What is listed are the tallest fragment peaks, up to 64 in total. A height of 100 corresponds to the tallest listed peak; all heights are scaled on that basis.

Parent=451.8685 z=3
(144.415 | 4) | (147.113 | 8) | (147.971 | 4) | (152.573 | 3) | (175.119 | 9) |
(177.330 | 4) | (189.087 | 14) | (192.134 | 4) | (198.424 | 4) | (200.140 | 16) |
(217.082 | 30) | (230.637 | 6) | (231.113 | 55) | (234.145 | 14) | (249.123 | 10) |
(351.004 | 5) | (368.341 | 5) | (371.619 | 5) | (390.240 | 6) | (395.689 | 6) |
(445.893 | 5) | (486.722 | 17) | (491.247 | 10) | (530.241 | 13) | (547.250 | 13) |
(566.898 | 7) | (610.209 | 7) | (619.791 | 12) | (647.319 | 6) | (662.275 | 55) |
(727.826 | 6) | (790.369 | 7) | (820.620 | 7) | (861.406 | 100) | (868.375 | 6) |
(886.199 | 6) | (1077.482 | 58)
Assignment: EFSEAKDENER [confident, 99%]
Calculated monoisotopic mass: 1352.5844 Da | Precursor error: -0.6 ppm | Species: Mus musculus | Cleavage: one end was not made by the enzyme | Residues whose order the peaks leave open: E1-F2, S3-E4, E8-E10
Interpreted peaks:
(144.415 | 4) = none | (147.113 | 8) = none | (147.971 | 4) = none | (152.573 | 3) = none | (175.119 | 9) = y1 |
(177.330 | 4) = none | (189.087 | 14) = internal-SE-CO | (192.134 | 4) = none | (198.424 | 4) = none | (200.140 | 16) = internal-AK |
(217.082 | 30) = internal-SE | (230.637 | 6) = none | (231.113 | 55) = none | (234.145 | 14) = none | (249.123 | 10) = a2 |
(351.004 | 5) = none | (368.341 | 5) = none | (371.619 | 5) = none | (390.240 | 6) = none | (395.689 | 6) = y6²⁺ |
(445.893 | 5) = none | (486.722 | 17) = y8-H2O²⁺ | (491.247 | 10) = none | (530.241 | 13) = y9-H2O²⁺ | (547.250 | 13) = y4 |
(566.898 | 7) = none | (610.209 | 7) = none | (619.791 | 12) = none | (647.319 | 6) = none | (662.275 | 55) = y5 |
(727.826 | 6) = none | (790.369 | 7) = y6 | (820.620 | 7) = none | (861.406 | 100) = y7 | (868.375 | 6) = none |
(886.199 | 6) = none | (1077.482 | 58) = y9

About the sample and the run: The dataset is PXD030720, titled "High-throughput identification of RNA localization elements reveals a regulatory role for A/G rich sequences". Sample: Mus musculus. Sample conditions: material: RNA pull-down eluate from differentiated neuronal cell lysate; extract: desthiobiotinylated RNA affinity purification. Protein cleavage by trypsin. Data acquired on Q Exactive HF. These are deconvoluted peaks, so an ion of higher charge, the precursor included, can appear at its 1+ m/z.